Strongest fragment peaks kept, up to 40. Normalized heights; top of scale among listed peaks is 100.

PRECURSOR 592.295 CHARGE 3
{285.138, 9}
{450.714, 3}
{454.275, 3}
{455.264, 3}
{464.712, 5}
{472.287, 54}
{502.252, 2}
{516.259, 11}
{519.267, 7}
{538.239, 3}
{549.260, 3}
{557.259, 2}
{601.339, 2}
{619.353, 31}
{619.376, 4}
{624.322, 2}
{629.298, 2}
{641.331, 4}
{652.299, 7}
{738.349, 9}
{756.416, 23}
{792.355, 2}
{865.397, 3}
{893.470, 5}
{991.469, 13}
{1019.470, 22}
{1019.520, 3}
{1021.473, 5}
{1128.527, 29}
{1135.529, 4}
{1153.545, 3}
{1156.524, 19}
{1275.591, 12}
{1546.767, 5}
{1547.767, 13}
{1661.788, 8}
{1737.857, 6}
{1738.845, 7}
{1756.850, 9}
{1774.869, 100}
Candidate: LDTHRDGSHHFPISR
Assignment confidence: confident, 99%
Chemical formula: C76H115N27O23
Calculated mass: 1773.8659 Da
Backbone bonds with an ion: 7 of 14
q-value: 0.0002
Precursor neutral mass: 1773.863 Da
Order taken from the database: T3-D6, G7-S8, P12-R15
Marked peaks: {"454.275": "y4-H2O", "455.264": "y4-NH3", "472.287": "y4", "516.259": "y13+++", "519.267": "y9++", "601.339": "y5-H2O", "619.353": "y5", "652.299": "b11++", "738.349": "b6", "756.416": "y6", "893.470": "y7", "991.469": "a9", "1019.470": "b9", "1019.520": "y9-H2O", "1128.527": "a10", "1135.529": "y10-NH3", "1156.524": "b10", "1546.767": "y13", "1661.788": "y14", "1774.869": "precursor"}

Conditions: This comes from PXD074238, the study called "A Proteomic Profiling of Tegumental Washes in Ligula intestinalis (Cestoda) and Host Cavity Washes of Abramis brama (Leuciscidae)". The study characterises the host–parasite interface between Ligula intestinalis plerocercoids and their fish host, the common bream. Proteomes of tegumental washes from the parasite surface and of body cavity washes from infected and uninfected bream were compared, with each sample run in duplicate. Recorded for this sample: extract: PBS wash with protease inhibitors. Peptides were generated by digestion with trypsin. Spectra from timsTOF Pro.